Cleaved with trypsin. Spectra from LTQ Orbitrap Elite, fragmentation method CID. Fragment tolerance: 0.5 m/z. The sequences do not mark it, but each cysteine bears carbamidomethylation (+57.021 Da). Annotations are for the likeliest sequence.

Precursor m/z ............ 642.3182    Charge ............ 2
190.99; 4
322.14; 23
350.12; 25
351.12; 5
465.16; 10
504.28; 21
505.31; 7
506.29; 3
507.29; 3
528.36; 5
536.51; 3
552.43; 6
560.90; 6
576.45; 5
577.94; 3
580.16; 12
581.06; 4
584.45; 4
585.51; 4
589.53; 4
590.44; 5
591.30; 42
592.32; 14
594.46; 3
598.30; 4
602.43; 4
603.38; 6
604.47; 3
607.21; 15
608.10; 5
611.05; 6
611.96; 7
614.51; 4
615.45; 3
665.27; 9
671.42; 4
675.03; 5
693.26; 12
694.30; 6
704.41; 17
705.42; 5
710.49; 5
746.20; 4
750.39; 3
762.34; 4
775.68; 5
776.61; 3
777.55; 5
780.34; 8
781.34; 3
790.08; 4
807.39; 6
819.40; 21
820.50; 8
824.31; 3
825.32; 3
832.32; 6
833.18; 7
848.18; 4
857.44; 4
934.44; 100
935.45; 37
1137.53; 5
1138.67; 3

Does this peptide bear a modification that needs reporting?
None.

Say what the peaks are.
504.28 = y4; 591.30 = y5 +S; 704.41 = y6 +I; 819.40 = y7 +D; 934.44 = y8 +D; 350.12 = b2 +YW; 465.16 = b3 +D; 580.16 = b4 +D; 693.26 = b5 +I; 780.34 = b6 +S; 1137.53 = b9 +PFI; 762.34 = b6-H2O; 322.14 = a2; 665.27 = a5; 351.12 = b2 M+1; 505.31 = y4 M+1; 581.06 = b4 M+1; 592.32 = y5 M+1; 694.30 = b5 M+1; 705.42 = y6 M+1; 781.34 = b6 M+1; 820.50 = y7 M+1; 935.45 = y8 M+1; 1138.67 = b9 M+1

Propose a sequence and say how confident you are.
YWDDISPFIK (99%)

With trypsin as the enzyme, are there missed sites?
None were missed.

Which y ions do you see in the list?
y4, y5, y6, y7 and y8.

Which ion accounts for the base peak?
The m/z 934.44 peak is y8, meaning the last 8 residues (DDISPFIK), charge 1+.